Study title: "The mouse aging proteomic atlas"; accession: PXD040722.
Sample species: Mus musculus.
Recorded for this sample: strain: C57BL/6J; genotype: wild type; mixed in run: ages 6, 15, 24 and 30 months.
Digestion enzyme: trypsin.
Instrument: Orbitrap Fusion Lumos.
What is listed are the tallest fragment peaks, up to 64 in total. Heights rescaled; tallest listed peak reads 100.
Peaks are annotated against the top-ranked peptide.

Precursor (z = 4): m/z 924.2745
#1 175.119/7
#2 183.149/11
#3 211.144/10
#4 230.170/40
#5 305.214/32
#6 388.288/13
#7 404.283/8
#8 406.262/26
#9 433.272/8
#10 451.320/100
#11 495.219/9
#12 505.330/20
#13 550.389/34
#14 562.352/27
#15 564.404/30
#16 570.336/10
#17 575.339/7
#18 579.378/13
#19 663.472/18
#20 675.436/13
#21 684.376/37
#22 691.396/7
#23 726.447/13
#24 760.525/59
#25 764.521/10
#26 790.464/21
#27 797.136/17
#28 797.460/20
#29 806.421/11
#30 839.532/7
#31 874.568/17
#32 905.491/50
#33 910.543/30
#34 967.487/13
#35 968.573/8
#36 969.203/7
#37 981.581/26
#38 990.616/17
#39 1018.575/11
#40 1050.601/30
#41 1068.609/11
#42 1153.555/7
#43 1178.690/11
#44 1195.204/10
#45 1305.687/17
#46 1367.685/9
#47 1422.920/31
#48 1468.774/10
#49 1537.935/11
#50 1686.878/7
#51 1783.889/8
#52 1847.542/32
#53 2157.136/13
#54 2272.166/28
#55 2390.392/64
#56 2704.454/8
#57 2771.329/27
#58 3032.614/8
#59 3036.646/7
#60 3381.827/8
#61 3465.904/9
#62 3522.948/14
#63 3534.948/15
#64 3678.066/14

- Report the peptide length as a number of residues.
  25 residues in total.

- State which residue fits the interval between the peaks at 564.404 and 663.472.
  The difference is 99.068, which corresponds to valine (V), residue mass 99.068.

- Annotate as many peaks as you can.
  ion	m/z
cleaved tag	305.21
b1	406.26
y1	451.32
b2	505.33
b3	562.35
y2	564.40
y3	663.47
b4	675.44
y4	764.52
b5	790.46
y15+++	797.14
b6	905.49
y6	990.62
b7	1018.58
y15++	1195.20
b10	1305.69
y7	1422.92
y8	1537.94
precursor++	1847.54
b17	2157.14
b18	2272.17
b19	2704.45

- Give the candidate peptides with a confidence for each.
    [+304.2071]-TVGIDDLTGEPLIQREDDK[+304.2071]PETVIK[+304.2071] (prob. 99%)

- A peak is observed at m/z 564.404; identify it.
  The m/z 564.404 peak is y2, meaning the last 2 residues (IK), charge 1+.

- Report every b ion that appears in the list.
  b1, b2, b3, b4, b5, b6, b7, b10, b17, b18 and b19.

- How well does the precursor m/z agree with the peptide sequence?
  Compared with the calculated m/z (924.2737), the error amounts to +0.8 ppm.

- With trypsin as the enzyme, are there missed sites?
  Uncut after R15; total 1.